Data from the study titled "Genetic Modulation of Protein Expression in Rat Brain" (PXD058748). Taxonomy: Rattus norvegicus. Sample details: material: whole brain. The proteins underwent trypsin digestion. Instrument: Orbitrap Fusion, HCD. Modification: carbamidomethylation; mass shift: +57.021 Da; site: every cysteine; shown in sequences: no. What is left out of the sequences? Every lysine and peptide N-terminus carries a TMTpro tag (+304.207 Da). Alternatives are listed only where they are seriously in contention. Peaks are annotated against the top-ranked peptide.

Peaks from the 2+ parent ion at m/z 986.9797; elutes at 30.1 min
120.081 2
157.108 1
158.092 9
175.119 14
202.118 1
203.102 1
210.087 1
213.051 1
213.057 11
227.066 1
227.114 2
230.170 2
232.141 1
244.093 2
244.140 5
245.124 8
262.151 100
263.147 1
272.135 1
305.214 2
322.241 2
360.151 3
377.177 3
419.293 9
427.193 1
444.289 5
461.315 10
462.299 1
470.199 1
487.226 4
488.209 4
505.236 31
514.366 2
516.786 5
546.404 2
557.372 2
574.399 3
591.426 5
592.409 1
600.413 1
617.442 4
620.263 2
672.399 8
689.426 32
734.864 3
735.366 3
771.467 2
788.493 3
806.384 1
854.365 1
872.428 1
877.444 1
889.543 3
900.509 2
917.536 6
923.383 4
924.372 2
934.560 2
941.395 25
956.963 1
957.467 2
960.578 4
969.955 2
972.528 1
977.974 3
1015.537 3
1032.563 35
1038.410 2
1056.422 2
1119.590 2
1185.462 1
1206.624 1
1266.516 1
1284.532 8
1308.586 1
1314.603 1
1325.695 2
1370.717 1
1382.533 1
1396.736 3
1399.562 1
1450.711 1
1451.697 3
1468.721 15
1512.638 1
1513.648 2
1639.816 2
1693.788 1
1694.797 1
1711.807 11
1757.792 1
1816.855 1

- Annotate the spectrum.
  175.119 (y1 +R); 262.151 (y2 +S); 377.177 (y3 +D); 505.236 (y4 +Q); 620.263 (y5 +D); 854.365 (y7 +SF); 941.395 (y8 +S); 1056.422 (y9 +D); 1185.462 (y10 +E); 1284.532 (y11 +V); 1399.562 (y12 +D); 1512.638 (y13 +L); 461.315 (b1 +R); 574.399 (b2 +L); 689.426 (b3 +D); 788.493 (b4 +V); 917.536 (b5 +E); 1032.563 (b6 +D); 1119.590 (b7 +S); 1206.624 (b8 +S); 1468.721 (b10 +FD); 734.864 (b10(2+)); 1711.807 (b12 +QD); 157.108 (y1-H2O); 158.092 (y1-NH3); 244.140 (y2-H2O); 245.124 (y2-NH3); 360.151 (y3-NH3); 487.226 (y4-H2O); 488.209 (y4-NH3); 923.383 (y8-H2O); 924.372 (y8-NH3); 1038.410 (y9-H2O); 1266.516 (y11-H2O); 1382.533 (y12-NH3); 557.372 (b2-NH3); 672.399 (b3-NH3); 771.467 (b4-NH3); 900.509 (b5-NH3); 1015.537 (b6-NH3); 1450.711 (b10-H2O); 1451.697 (b10-NH3); 1693.788 (b12-H2O); 546.404 (a2); 889.543 (a5); 977.974 (p-H2O(2+)); 244.093 (DQ internal); 120.081 (imm(F)); 305.214 (intact tag); 735.366 (b10(2+) M+1); 1513.648 (y13 M+1); 1694.797 (b12-H2O M+1)

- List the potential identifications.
  RLDVEDSSFDQDSR [99%]